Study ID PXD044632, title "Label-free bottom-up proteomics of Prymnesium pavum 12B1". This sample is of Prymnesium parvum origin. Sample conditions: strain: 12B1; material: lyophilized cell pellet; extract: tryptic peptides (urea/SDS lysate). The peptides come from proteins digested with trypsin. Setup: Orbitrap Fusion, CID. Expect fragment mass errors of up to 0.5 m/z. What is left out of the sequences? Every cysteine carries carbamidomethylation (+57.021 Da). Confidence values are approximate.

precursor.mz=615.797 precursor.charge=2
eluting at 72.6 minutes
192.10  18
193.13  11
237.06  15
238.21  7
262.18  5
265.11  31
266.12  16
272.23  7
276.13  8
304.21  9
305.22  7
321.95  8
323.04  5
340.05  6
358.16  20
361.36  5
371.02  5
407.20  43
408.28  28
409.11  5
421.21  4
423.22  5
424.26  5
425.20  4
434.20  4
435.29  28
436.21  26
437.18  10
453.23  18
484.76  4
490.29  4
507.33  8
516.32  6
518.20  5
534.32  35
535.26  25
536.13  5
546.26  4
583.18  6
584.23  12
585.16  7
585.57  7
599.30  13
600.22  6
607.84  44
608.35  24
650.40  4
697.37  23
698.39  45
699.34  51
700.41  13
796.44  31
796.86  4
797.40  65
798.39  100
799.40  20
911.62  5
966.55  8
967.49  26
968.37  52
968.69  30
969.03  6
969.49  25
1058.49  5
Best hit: YTGIVNCFTR
ID confidence: 99%
Mods: only the fixed ones; Monoisotopic mass: 1229.5863 Da; Cleavages seen: 6 of 9; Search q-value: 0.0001; Neutral mass: 1229.579 Da
Peaks accounted for:
534.32  b5
796.44  y6
265.11  b2
435.29  b4
697.37  y5
237.06  a2
304.21  b3-H2O
966.55  y8
276.13  y2
516.32  b5-H2O
583.18  y4
423.22  y3